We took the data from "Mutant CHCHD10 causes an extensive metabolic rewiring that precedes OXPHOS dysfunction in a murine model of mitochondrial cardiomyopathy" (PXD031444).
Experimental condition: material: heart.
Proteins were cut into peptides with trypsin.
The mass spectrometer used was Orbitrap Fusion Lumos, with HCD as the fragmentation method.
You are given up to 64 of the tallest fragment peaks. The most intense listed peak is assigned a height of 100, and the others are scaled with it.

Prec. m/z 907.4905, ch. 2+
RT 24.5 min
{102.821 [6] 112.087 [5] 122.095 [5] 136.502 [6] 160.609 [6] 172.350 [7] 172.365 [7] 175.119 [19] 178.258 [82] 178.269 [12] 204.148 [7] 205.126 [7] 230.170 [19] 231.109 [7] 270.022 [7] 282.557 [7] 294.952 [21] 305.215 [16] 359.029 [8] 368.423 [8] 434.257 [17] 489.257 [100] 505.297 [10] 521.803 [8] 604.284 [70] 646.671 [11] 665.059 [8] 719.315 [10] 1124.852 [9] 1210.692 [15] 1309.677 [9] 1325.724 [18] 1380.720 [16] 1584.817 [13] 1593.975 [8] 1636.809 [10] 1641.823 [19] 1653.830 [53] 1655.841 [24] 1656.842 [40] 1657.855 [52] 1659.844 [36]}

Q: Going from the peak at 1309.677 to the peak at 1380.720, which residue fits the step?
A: gap=71.043; residue=alanine (A); residue mass=71.037

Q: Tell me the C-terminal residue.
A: R (arginine).

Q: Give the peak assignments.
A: immonium R-NH3 (112.09) | y1 (175.12) | tag ion (305.22) | b1 (434.26) | y3 (489.26) | b2 (505.30) | y4 (604.28) | y5 (719.32) | b6 (1210.69) | y8 (1309.68) | b7 (1325.72) | y9 (1380.72)

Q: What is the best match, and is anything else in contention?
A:
1. [TMTpro]-EASAK[TMTpro]DDQWR (very high, 99%)

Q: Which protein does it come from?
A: Myomesin-1 (Myom1, Q62234), residues 1061 to 1070.